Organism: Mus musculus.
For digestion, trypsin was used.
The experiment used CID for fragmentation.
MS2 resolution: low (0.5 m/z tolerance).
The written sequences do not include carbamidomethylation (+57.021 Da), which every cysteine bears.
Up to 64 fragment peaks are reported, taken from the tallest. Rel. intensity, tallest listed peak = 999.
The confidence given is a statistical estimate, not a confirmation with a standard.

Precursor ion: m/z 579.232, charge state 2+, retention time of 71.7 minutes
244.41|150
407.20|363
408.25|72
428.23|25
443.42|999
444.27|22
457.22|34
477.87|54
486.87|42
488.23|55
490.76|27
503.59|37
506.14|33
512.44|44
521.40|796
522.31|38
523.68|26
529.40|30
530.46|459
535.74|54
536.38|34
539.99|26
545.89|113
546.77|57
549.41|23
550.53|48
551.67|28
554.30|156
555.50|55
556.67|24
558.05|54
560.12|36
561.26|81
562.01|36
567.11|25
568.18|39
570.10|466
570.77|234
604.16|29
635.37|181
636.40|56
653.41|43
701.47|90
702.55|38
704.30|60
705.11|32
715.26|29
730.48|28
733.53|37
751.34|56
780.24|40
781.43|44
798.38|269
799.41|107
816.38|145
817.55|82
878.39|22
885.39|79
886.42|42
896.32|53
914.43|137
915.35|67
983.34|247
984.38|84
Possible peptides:
* SSS[Phospho]DFFYPK (probable, 95%)
Modified residues: phosphorylation on S3; Elemental formula: C51H69N10O19P; Matched intensity: 61%; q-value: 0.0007; Protein: Actin-binding LIM protein 1 (Ablim1, Q8K4G5); Position in protein: 354-362; Precursor neutral mass: 1156.449 Da; Stretches of unproven order: S3-D4, P8-K9
Marked peaks: 443.42: y(7)-H3PO4²⁺; 570.10: precursor-H2O²⁺; 530.46: precursor-H3PO4²⁺; 407.20: y(3); 798.38: y(6)-H2O; 983.34: y(7); 554.30: y(4); 244.41: y(2); 816.38: y(6) or b(7)-H3PO4; 914.43: b(7); 799.41: y(6)-H2O+i; 701.47: y(5); 984.38: y(7)+i; 885.39: y(7)-H3PO4; 408.25: y(3)+i; 915.35: b(7)+i; 751.34: b(6); 555.50: y(4)+i; 896.32: b(7)-H2O; 653.41: b(6)-H3PO4; 886.42: y(7)-H3PO4+i; 702.55: y(5)+i; 457.22: b(4); 506.14: b(5)-H3PO4; 604.16: b(5)